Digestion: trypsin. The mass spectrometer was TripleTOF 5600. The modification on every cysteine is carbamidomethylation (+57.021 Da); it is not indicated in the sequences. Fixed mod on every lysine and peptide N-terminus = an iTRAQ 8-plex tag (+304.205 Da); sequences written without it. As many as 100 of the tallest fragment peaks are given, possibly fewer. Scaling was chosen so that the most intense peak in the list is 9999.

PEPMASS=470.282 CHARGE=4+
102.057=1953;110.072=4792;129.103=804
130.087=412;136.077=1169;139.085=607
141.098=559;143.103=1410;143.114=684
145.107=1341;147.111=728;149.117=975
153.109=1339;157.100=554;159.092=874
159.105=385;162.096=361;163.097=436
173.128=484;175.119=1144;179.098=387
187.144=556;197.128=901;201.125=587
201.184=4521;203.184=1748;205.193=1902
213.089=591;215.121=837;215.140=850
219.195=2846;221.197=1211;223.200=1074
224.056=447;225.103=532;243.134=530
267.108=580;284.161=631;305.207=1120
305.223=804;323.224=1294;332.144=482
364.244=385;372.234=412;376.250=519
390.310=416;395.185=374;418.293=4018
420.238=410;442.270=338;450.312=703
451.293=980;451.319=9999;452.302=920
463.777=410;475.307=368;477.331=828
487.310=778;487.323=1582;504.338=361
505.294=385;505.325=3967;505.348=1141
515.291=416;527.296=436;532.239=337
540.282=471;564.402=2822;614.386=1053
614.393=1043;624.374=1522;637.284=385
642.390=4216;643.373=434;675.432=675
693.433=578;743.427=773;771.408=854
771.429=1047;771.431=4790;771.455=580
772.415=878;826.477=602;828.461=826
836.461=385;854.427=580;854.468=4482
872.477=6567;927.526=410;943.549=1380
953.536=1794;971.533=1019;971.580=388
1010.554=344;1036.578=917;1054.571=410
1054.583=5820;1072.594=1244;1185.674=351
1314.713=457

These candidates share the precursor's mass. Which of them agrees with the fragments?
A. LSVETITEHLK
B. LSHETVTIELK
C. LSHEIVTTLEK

LSHETVTIELK, listed as B.

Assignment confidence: 0.99
Fragment annotation:
- 110.072: H immonium
- 173.128: int(TV-CO)
- 187.144: int(TI-CO)
- 197.128: int(TI-H2O)
- 201.125: int(TV)
- 215.140: int(TI)
- 243.134: int(IE)
- 267.108: int(HE)
- 418.293: b_1
- 451.319: y_1
- 477.331: a_2
- 487.323: b_2-H2O
- 505.325: b_2
- 564.402: y_2
- 614.393: a_3
- 624.374: b_3-H2O
- 642.390: b_3
- 675.432: y_3-H2O
- 693.433: y_3
- 771.431: b_4
- 854.468: b_5-H2O
- 872.477: b_5
- 943.549: a_6
- 953.536: b_6-H2O
- 971.533: b_6
- 1054.583: b_7-H2O
- 1072.594: b_7
- 1185.674: b_8
- 1314.713: b_9